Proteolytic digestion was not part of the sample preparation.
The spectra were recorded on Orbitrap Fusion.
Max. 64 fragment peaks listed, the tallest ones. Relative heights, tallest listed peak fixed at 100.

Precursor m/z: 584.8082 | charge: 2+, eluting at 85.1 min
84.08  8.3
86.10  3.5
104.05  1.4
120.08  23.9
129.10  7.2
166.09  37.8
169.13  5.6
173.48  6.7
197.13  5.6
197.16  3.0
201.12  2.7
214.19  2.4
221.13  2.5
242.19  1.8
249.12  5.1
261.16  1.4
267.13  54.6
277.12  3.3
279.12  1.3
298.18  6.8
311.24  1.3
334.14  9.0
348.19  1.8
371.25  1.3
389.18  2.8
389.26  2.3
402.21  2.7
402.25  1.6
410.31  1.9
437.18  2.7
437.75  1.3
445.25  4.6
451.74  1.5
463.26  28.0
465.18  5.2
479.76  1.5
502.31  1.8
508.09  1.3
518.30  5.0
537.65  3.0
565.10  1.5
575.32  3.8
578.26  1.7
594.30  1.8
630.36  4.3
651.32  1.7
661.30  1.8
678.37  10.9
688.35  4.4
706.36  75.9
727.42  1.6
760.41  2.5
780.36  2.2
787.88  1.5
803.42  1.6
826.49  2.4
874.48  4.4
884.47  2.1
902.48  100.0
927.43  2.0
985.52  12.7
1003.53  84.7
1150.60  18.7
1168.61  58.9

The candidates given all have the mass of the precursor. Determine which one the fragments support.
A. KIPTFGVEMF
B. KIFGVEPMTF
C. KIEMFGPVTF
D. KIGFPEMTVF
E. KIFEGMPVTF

E.

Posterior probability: 99%
Assignments: Imm-K-NH3 = 84.08, Imm-L/I = 86.10, Imm-M = 104.05, Imm-F = 120.08, y1 = 166.09, internal PV-CO = 169.13, internal PV = 197.13, internal VT = 201.12, a2 = 214.19, b2 = 242.19, y2-H2O = 249.12, internal IF = 261.16, y2 = 267.13, internal FE = 277.12, internal PVT = 298.18, internal FEG = 334.14, y3-H2O = 348.19, b3-H2O = 371.25, b3 = 389.26, b7++ = 402.21, y4-H2O = 445.25, b8++ = 451.74, y4 = 463.26, internal FEGM = 465.18, b4 = 518.30, b5 = 575.32, y5 = 594.30, y6 = 651.32, a6 = 678.37, b6-H2O = 688.35, b6 = 706.36, y7 = 780.36, a8 = 874.48, b8-H2O = 884.47, b8 = 902.48, y8 = 927.43, b9-H2O = 985.52, b9 = 1003.53, prec = 1168.61